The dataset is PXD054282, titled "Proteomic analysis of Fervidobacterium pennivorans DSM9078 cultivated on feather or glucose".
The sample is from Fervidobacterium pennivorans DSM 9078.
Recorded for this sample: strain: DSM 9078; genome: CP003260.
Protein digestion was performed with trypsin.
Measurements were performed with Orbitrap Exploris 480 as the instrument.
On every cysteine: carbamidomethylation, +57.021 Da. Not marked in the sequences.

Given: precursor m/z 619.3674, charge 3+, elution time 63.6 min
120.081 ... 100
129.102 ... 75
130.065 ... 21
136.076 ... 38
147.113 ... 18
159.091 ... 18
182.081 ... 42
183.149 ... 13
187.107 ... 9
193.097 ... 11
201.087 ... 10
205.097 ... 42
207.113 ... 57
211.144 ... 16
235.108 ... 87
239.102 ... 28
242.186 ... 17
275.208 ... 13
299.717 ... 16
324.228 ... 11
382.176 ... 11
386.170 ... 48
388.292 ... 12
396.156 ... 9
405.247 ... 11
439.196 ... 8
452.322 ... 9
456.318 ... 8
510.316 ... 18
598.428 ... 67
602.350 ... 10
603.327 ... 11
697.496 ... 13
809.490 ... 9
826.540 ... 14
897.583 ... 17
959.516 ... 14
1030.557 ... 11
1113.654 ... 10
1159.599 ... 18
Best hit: KITIWTSEAQ(+0.98)VPILKK
Conf.: very high
Elemental formula: C87H146N20O24 | Calculated mass: 1855.0819 Da | Intensity explained: 37% | Bonds covered: 10 of 15 | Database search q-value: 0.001 | Neutral mass: 1855.080 Da | Residues whose order the peaks leave open: K1-I2, T3-I4, W5-T6, S7-E8, P12-I13
Fragment matches: 147.113 -> y1 +K, 275.208 -> y2 +K, 388.292 -> y3 +L, 598.428 -> y5 +PI, 299.717 -> y5++, 697.496 -> y6 +V, 826.540 -> y7 +Q(+0.98), 897.583 -> y8 +A, 1113.654 -> y10 +SE, 242.186 -> b2 +KI, 456.318 -> b4 +TI, 959.516 -> b8, 1030.557 -> b9 +A, 1159.599 -> b10 +Q(+0.98), 129.102 -> y1-H2O, 324.228 -> internal PIL, 452.322 -> internal PILK, 159.091 -> imm(W)